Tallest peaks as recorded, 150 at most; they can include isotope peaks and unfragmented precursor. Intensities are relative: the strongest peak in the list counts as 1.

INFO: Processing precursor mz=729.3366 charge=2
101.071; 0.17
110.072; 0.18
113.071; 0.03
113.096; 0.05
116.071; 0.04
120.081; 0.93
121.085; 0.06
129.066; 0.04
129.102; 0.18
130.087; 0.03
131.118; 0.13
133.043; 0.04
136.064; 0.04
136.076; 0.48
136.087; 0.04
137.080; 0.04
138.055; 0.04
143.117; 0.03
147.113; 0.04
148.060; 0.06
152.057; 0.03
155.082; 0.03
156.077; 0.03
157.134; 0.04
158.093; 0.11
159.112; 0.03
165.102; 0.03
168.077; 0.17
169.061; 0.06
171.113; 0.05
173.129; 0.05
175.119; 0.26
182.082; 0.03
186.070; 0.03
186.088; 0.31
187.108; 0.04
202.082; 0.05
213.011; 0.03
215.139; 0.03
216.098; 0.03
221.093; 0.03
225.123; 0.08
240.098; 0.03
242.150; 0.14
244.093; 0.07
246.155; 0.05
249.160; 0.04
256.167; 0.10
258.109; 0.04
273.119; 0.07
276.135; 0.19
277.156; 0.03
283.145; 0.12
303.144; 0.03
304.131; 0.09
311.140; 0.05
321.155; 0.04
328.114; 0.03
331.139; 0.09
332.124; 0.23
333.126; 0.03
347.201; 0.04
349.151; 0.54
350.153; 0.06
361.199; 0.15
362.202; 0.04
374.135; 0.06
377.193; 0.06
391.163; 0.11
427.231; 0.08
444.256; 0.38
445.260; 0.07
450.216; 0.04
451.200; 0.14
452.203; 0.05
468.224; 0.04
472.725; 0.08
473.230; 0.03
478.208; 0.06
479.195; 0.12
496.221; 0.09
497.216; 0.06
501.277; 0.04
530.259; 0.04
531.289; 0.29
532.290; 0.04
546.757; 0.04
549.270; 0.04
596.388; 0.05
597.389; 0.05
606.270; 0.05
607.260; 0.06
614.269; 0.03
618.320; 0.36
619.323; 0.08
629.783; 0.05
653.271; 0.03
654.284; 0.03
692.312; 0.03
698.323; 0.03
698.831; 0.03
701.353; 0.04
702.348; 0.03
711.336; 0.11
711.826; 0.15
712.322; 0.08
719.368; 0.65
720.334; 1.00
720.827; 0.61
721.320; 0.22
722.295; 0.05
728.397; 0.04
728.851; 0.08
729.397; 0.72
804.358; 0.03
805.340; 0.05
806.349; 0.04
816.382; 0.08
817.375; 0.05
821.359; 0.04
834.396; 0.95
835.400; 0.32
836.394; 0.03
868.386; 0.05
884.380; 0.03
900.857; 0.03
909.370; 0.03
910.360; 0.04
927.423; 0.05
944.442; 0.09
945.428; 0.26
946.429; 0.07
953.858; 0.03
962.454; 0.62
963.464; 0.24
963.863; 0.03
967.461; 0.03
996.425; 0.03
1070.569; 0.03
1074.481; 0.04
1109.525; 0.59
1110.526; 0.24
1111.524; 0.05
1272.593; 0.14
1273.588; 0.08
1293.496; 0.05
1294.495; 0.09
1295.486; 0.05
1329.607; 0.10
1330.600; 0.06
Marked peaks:
  175.119 y_1
  246.155 y_2
  347.201 y_3
  444.256 y_4
  531.289 y_5
  618.320 y_6
  719.368 y_7
  834.396 y_8
  962.454 y_9
  1109.525 y_10
  1272.593 y_11
  1329.607 y_12
  186.088 b_2
  349.151 b_3
  496.221 b_4
  427.231 y_4-NH3
  701.353 y_7-H2O
  702.348 y_7-NH3
  816.382 y_8-H2O
  817.375 y_8-NH3
  944.442 y_9-H2O
  945.428 y_9-NH3
  472.725 y_9-H2O++
  546.757 y_10-NH3++
  168.077 b_2-H2O
  169.061 b_2-NH3
  331.139 b_3-H2O
  332.124 b_3-NH3
  478.208 b_4-H2O
  479.195 b_4-NH3
  606.270 b_5-H2O
  909.370 b_8-H2O
  910.360 b_8-NH3
  101.071 a_1
  158.093 a_2
  321.155 a_3
  468.224 a_4
  720.334 precursor-H2O++
  216.098 internal QN[Deamidated]-CO
  221.093 internal GY
  244.093 internal QN[Deamidated]
  276.135 internal FQ
  283.145 internal YF-CO
  311.140 internal YF
  391.163 internal FQN[Deamidated]
  120.081 imm F
  136.076 imm Y
  121.085 imm F isotope
  137.080 imm Y isotope
  333.126 b_3-NH3 isotope
  350.153 b_3 isotope
  445.260 y_4 isotope
  473.230 y_9-H2O++ isotope
  532.290 y_5 isotope
  619.323 y_6 isotope
  835.400 y_8 isotope
  946.429 y_9-NH3 isotope
  963.464 y_9 isotope
  1110.526 y_10 isotope
  1111.524 y_10 2nd isotope
  1273.588 y_11 isotope
  1330.600 y_12 isotope
Sequence: QGYFQN[Deamidated]TSSPTAR
Match probability: 99%
Chemical formula: C62H92N18O23 | Matched intensity: 66% | Cleavages seen: 12 of 12 | Source protein: Lymphotoxin B receptor (Ltbr, G3GUL9) | Protein positions: 171-183 | Protein's organism: Cricetulus griseus | Residues whose order the peaks leave open: none

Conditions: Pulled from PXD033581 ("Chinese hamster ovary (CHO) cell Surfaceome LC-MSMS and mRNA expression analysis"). Material from Cricetulus griseus was analysed. Digested with trypsin. Note that the instrument was Q Exactive HF-X.